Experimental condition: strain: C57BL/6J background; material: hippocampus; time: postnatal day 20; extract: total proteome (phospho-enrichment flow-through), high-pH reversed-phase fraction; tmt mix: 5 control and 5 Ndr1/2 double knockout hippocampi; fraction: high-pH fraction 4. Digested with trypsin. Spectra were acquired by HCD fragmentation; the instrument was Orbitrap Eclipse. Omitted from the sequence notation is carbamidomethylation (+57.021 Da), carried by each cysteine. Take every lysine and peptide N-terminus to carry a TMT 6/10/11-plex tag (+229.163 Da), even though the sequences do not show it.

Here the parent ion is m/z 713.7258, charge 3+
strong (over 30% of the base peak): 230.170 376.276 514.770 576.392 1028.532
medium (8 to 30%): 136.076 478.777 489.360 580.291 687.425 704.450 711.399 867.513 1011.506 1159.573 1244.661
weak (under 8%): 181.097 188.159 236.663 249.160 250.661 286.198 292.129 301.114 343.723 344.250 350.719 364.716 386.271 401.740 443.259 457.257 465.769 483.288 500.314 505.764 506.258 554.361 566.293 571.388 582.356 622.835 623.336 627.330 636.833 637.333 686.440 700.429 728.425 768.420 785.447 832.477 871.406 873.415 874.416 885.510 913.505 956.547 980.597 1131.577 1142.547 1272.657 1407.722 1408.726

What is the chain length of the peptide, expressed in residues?
Residue count: 14.

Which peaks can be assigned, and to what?
376.28 (y(1) +K), 489.36 (y(2) +L), 576.39 (y(3) +S), 704.45 (y(4) +Q), 867.51 (y(5) +Y), 980.60 (y(6) +L), 386.27 (b(1) +R), 500.31 (b(2) +N), 250.66 (b(2) 2+), 728.43 (b(4) +VE), 364.72 (b(4) 2+), 785.45 (b(5) +G), 913.51 (b(6) +Q), 457.26 (b(6) 2+), 1028.53 (b(7) +D), 514.77 (b(7) 2+), 1159.57 (b(8) +M), 580.29 (b(8) 2+), 1272.66 (b(9) +L), 636.83 (b(9) 2+), 686.44 (y(4)-H2O), 687.43 (y(4)-NH3), 343.72 (y(4)-H2O 2+), 483.29 (b(2)-NH3), 582.36 (b(3)-NH3), 711.40 (b(4)-NH3), 768.42 (b(5)-NH3), 1011.51 (b(7)-NH3), 505.76 (b(7)-H2O 2+), 506.26 (b(7)-NH3 2+), 1142.55 (b(8)-NH3), 571.39 (a(3)), 700.43 (a(4)), 885.51 (a(6)), 1131.58 (a(8)), 1244.66 (a(9)), 292.13 (int. YQ), 301.11 (int. GQD), 136.08 (imm Y), 230.17 (intact tag), 637.33 (b(9) 2+ isotope)

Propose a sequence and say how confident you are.
RNVEGQDMLYQSLK
Est. probability: 0.99

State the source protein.
AP-1 complex subunit beta-1 (Ap1b1, O35643), residues 885 to 898; it is shared, with other genes numbering 1.

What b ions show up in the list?
b1, b2, b4, b5, b6, b7, b8 and b9.

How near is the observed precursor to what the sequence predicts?
From the calculated m/z, 713.7259, an error of -0.2 ppm follows.